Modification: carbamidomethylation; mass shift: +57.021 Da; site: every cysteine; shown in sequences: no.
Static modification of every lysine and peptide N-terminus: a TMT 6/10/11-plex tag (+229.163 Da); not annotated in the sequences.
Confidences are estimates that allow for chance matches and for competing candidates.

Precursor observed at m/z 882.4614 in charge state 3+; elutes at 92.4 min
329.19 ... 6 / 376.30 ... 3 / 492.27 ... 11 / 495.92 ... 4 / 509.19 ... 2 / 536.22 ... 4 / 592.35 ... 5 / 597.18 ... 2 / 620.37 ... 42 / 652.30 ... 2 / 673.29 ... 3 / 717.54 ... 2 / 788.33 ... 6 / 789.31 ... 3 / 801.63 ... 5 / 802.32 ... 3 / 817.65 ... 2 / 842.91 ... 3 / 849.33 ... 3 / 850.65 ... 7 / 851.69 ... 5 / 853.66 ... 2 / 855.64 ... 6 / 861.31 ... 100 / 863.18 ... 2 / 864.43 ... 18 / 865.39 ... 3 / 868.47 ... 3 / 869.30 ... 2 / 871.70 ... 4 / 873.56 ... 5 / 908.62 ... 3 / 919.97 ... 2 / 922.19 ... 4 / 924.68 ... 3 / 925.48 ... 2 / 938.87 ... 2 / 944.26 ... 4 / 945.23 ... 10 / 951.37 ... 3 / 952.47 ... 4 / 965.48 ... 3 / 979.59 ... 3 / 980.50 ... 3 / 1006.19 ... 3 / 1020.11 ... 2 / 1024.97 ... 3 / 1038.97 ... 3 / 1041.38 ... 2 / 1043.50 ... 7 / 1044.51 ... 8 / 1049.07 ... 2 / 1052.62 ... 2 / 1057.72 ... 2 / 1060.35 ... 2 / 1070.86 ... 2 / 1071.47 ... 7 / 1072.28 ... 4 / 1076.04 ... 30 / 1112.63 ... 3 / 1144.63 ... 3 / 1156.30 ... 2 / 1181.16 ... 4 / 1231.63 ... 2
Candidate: QM[Oxidation]PIGGDVPALQLQYDHCK at M+1
Certainty: 70%
Precursor neutral mass: 2644.362 Da (M+1 peak)
Marked peaks: y1 at 376.30; y2 at 536.22; y3 at 673.29; y4 at 788.33; y5 at 951.37; y15++ at 965.48; b8 at 1043.50; y4 13C at 789.31

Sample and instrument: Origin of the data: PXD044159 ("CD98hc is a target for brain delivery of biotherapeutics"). The sample comes from Homo sapiens. The proteins underwent trypsin digestion. Instrument: Orbitrap Fusion, CID. Low-resolution MS/MS; allow 0.5 m/z on fragment masses.